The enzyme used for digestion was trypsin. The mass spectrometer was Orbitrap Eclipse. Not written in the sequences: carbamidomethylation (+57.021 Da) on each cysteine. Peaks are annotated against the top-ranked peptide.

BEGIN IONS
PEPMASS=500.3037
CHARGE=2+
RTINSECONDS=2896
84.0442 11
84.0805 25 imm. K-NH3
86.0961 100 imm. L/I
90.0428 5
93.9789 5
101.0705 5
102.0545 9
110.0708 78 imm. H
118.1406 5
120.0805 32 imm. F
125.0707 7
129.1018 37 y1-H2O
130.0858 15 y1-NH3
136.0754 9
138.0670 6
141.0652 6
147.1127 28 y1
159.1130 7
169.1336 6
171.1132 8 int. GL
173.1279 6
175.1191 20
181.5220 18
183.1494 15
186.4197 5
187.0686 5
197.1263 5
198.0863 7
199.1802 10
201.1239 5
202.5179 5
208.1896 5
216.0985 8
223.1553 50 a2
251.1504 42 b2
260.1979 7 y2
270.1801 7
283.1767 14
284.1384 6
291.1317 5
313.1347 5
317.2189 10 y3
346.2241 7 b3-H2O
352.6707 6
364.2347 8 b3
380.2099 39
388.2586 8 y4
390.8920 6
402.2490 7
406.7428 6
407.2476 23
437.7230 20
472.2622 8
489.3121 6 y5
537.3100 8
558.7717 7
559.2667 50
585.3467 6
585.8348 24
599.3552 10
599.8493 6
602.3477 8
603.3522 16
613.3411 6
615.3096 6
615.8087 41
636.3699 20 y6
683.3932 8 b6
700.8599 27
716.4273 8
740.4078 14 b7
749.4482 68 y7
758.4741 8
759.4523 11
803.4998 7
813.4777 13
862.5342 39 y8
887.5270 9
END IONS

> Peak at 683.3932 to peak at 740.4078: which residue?
The gap comes to 57.0146. The residue that fits is glycine (G), residue mass 57.0215.

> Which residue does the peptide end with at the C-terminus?
It is lysine (K).

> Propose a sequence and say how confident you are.
HLIFTAGLK
Confidence: firm

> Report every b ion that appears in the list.
b2, b3, b6 and b7.